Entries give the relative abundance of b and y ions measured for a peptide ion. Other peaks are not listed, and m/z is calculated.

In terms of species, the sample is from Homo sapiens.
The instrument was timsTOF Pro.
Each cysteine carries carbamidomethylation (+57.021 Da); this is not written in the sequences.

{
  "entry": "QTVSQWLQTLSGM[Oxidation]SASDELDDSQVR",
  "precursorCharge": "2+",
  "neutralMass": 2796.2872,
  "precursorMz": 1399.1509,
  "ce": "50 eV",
  "mz": [489.28, 604.30, 719.33, 843.44, 1185.63, 1272.66, 1321.59, 1525.64],
  "intensity": [79.7, 71.6, 71.6, 14.9, 100.0, 50.0, 82.4, 27.0],
  "assignment": ["y(4)", "y(5)", "y(6)", "b(7)", "b(10)", "b(11)", "y(12)", "y(14)"]
}

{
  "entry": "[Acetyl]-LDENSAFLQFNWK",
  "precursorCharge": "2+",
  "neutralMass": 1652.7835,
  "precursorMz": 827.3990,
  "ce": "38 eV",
  "mz": [271.13, 333.19, 400.17, 447.24, 514.21, 594.30, 601.25, 672.28, 722.36, 819.35, 835.45, 932.44, 982.51, 1053.55, 1140.58, 1254.63],
  "intensity": [51.0, 76.5, 66.3, 77.5, 51.0, 100.0, 25.5, 41.8, 41.8, 57.1, 47.9, 36.7, 80.6, 38.8, 43.9, 11.2],
  "assignment": ["b(2)", "y(2)", "b(3)", "y(3)", "b(4)", "y(4)", "b(5)", "b(6)", "y(5)", "b(7)", "y(6)", "b(8)", "y(7)", "y(8)", "y(9)", "y(10)"]
}

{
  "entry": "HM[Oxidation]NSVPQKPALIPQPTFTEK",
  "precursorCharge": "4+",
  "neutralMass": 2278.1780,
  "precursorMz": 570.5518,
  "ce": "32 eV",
  "mz": [285.10, 377.20, 399.14, 469.73, 474.25, 486.18, 518.26, 524.27, 553.77, 585.24, 610.32, 625.32, 666.86, 722.37, 779.41, 810.36, 897.51, 938.45, 947.48, 1035.50],
  "intensity": [33.0, 35.8, 42.0, 27.8, 56.8, 42.6, 59.7, 6.8, 38.6, 14.2, 33.0, 27.3, 18.8, 100.0, 14.2, 25.0, 33.5, 6.8, 47.2, 6.2],
  "assignment": ["b(2)", "y(3)", "b(3)", "b(8)++", "y(8)++", "b(4)", "b(9)++", "y(4)", "b(10)++", "b(5)", "b(11)++", "y(5)", "b(12)++", "y(6)", "b(14)++", "b(7)", "y(16)++", "b(8)", "y(8)", "b(9)"]
}

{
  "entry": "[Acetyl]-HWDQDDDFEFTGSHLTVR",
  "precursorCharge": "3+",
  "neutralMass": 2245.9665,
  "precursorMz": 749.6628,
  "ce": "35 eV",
  "mz": [313.19, 356.71, 362.64, 366.16, 375.24, 435.74, 477.66, 481.18, 488.32, 509.28, 551.20, 609.24, 625.38, 647.33, 712.41, 724.27, 739.78, 762.36, 769.43, 839.30, 870.48, 880.33, 883.90, 941.42, 954.32, 987.40, 1017.55, 1034.46, 1101.39, 1146.59, 1230.43, 1293.66],
  "intensity": [45.2, 61.8, 40.1, 28.0, 36.9, 79.6, 27.4, 35.0, 75.8, 67.5, 49.7, 17.2, 77.1, 31.8, 27.4, 63.7, 22.9, 16.6, 100.0, 46.5, 49.7, 43.3, 25.5, 32.5, 37.6, 15.9, 24.2, 25.5, 25.5, 31.2, 23.6, 17.2],
  "assignment": ["y(5)++", "y(6)++", "b(5)++", "b(2)", "y(3)", "y(8)++", "b(7)++", "b(3)", "y(4)", "y(9)++", "b(8)++", "b(4)", "y(5)", "y(11)++", "y(6)", "b(5)", "b(11)++", "y(13)++", "y(7)", "b(6)", "y(8)", "b(14)++", "y(15)++", "y(16)++", "b(7)", "b(16)++", "y(9)", "y(17)++", "b(8)", "y(10)", "b(9)", "y(11)"]
}

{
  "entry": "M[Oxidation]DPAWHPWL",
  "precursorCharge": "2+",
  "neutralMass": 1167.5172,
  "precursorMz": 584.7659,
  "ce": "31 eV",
  "mz": [360.12, 415.23, 552.29, 617.24, 738.37, 809.41, 906.46, 1021.49],
  "intensity": [76.6, 100.0, 76.6, 79.7, 51.6, 81.2, 31.2, 18.8],
  "assignment": ["b(3)", "y(3)", "y(4)", "b(5)", "y(5)", "y(6)", "y(7)", "y(8)"]
}

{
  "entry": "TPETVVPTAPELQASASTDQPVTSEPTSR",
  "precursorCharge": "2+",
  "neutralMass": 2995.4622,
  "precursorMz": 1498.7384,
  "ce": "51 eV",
  "mz": [328.15, 429.20, 460.25, 528.27, 627.33, 676.33, 724.39, 825.44, 896.47, 973.49, 1101.55, 1363.71, 1404.66, 1562.73],
  "intensity": [27.2, 38.2, 44.1, 100.0, 84.6, 33.8, 35.3, 38.2, 41.2, 26.5, 8.1, 19.8, 30.2, 15.4],
  "assignment": ["b(3)", "b(4)", "y(4)", "b(5)", "b(6)", "y(6)", "b(7)", "b(8)", "b(9)", "y(9)", "y(10)", "b(13)", "y(13)", "y(15)"]
}

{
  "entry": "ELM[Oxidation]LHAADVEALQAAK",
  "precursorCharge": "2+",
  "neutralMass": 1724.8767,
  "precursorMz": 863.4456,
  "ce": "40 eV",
  "mz": [289.19, 390.17, 503.25, 530.33, 601.37, 640.31, 711.35, 730.41, 782.39, 829.48, 897.41, 944.50, 996.48, 1015.54, 1086.58, 1125.52, 1196.56, 1223.64, 1309.65, 1579.78],
  "intensity": [100.0, 20.8, 26.1, 16.1, 39.2, 43.8, 21.5, 50.8, 40.0, 40.0, 41.5, 7.7, 22.3, 40.8, 37.7, 7.7, 8.5, 29.2, 20.8, 36.2],
  "assignment": ["y(3)", "b(3)", "b(4)", "y(5)", "y(6)", "b(5)", "b(6)", "y(7)", "b(7)", "y(8)", "b(8)", "y(9)", "b(9)", "y(10)", "y(11)", "b(10)", "b(11)", "y(12)", "b(12)", "b(15)"]
}

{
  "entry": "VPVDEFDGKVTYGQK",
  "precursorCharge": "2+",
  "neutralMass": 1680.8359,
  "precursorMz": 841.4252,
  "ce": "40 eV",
  "mz": [296.20, 332.19, 411.22, 495.26, 540.27, 596.30, 687.33, 695.37, 802.36, 823.47, 880.49, 995.52, 1086.55, 1142.58, 1271.63, 1386.65, 1485.72, 1535.74],
  "intensity": [59.8, 100.0, 56.3, 78.2, 54.0, 97.7, 74.7, 64.4, 28.7, 33.3, 29.9, 72.4, 56.3, 28.7, 29.9, 58.6, 52.9, 60.9],
  "assignment": ["b(3)", "y(3)", "b(4)", "y(4)", "b(5)", "y(5)", "b(6)", "y(6)", "b(7)", "y(7)", "y(8)", "y(9)", "b(10)", "y(10)", "y(11)", "y(12)", "y(13)", "b(14)"]
}

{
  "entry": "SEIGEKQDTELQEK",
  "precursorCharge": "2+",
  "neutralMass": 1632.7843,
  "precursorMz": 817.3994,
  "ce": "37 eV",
  "mz": [276.16, 330.17, 387.19, 404.21, 516.23, 517.30, 644.32, 646.34, 747.39, 772.38, 862.42, 887.41, 988.46, 990.47, 1117.50, 1118.57, 1230.58, 1304.63, 1358.64],
  "intensity": [34.0, 34.7, 40.3, 56.2, 100.0, 38.2, 48.6, 46.5, 59.0, 31.9, 34.7, 59.0, 6.9, 23.6, 16.0, 20.8, 44.4, 18.1, 6.9],
  "assignment": ["y(2)", "b(3)", "b(4)", "y(3)", "b(5)", "y(4)", "b(6)", "y(5)", "y(6)", "b(7)", "y(7)", "b(8)", "b(9)", "y(8)", "b(10)", "y(9)", "b(11)", "y(11)", "b(12)"]
}